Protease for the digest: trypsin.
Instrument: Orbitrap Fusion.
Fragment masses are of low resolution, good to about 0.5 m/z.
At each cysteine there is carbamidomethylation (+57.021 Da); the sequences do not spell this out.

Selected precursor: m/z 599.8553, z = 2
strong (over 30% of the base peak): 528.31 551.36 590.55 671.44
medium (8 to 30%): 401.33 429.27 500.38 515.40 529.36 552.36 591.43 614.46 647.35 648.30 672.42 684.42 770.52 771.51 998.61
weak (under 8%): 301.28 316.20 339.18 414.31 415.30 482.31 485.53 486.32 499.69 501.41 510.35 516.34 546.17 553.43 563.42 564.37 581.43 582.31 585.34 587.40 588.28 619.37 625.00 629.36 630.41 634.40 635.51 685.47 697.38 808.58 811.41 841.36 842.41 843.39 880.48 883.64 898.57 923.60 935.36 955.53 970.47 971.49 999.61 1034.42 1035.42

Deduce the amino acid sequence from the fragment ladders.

Precursor m/z 599.8553 at 2+ works out to 1197.696 Da neutral mass.

Here is the y series, read from the C-terminus and starting from water plus a proton (19.018):
y 301.28: +282.26 = residues not identified by this step
y 414.31: +113.03 = L/I
y 515.40: +101.09 = T
y 614.46: +99.06 = V
y 671.44: +56.98 = G
y 770.52: +99.08 = V
y 883.64: +113.12 = L/I
y 998.61: +114.97 = D
What remains between the final y ion and the whole peptide (MH+)? 200.09 = a gap consistent with A + E, or L/I + S, or T + V

We read the b series from the N-terminus, starting from a proton (1.007):
b 316.20: +315.19 = a gap consistent with E + W
b 429.27: +113.07 = L/I
b 528.31: +99.04 = V
b 585.34: +57.03 = G
b 684.42: +99.08 = V
b 898.57: +214.15 = a gap consistent with D + V, or L/I + T
b 955.53: +56.96 = G
The gap from the last b ion to the whole peptide (MH+, less water) is 225.16, which corresponds to a gap consistent with K/Q + P

The steps fix [gap 200.09]DLVGVTLG[gap 225.16], where a mass stands for residues that they leave open. Read L as L or I.

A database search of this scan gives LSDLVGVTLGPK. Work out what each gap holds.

200.09 = LS (calculated 200.116)
225.16 = PK (calculated 225.148)
Whole peptide: calculated 1197.697 Da, measured 1197.696.

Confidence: 99%
What each peak is:
590.55 parent-H2O++
671.44 y(7)+
528.31 b(5)+
770.52 y(8)+
672.42 y(7)+ M+1
515.40 y(5)+
429.27 b(4)+
500.38 a(5)+
998.61 y(10)+
771.51 y(8)+ M+1
684.42 b(7)+
529.36 b(5)+ M+1
401.33 a(4)+
614.46 y(6)+
316.20 b(3)+
510.35 b(5)-H2O+
585.34 b(6)+
898.57 b(9)+
301.28 y(3)+
883.64 y(9)+
516.34 y(5)+ M+1
999.61 y(10)+ M+1
880.48 b(9)-H2O+
414.31 y(4)+
955.53 b(10)+
685.47 b(7)+ M+1